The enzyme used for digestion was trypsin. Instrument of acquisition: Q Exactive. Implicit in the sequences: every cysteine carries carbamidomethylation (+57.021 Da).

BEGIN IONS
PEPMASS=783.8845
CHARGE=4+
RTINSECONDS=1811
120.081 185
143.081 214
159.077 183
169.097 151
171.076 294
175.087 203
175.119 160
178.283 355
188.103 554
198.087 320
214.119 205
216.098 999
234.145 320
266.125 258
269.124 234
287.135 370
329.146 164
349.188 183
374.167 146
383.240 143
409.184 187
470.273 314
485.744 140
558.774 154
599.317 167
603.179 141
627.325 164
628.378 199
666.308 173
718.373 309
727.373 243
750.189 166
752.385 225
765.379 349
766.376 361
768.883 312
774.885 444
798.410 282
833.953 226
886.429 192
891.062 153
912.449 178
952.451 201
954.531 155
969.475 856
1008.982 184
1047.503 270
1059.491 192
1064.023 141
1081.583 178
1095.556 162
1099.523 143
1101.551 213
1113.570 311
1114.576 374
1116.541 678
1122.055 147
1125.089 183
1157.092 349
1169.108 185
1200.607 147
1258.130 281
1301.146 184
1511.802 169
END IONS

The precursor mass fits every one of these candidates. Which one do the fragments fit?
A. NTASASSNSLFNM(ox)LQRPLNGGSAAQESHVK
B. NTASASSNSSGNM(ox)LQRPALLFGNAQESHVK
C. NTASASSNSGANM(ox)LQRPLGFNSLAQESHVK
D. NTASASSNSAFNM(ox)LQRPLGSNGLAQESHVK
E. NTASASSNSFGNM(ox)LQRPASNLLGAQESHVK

Candidate B, NTASASSNSSGNM(ox)LQRPALLFGNAQESHVK. The b and y ions that match come to 11 for A, 20 for B, 11 for C, 11 for D and 12 for E.

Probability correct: 99%
Fragment ions: F immonium (120.081), int. AS (159.077), int. PA (169.097), a2 (188.103), b2-H2O (198.087), b2 (216.098), b3-H2O (269.124), b3 (287.135), int. AQE (329.146), b4 (374.167), y3 (383.240), y4 (470.273), y10(2+) (558.774), y5 (599.317), y6 (727.373), y7 (798.410), y15(2+) (833.953), y8 (912.449), b19(2+) (952.451), y17(2+) (954.531), y9 (969.475), b20(2+) (1008.982), y20-CH4SO(2+) (1081.583), y10-NH3 (1099.523), y20(2+) (1113.570), y10 (1116.541), y21-CH4SO(2+) (1125.089), y21(2+) (1157.092), y22(2+) (1200.607), y24(2+) (1301.146)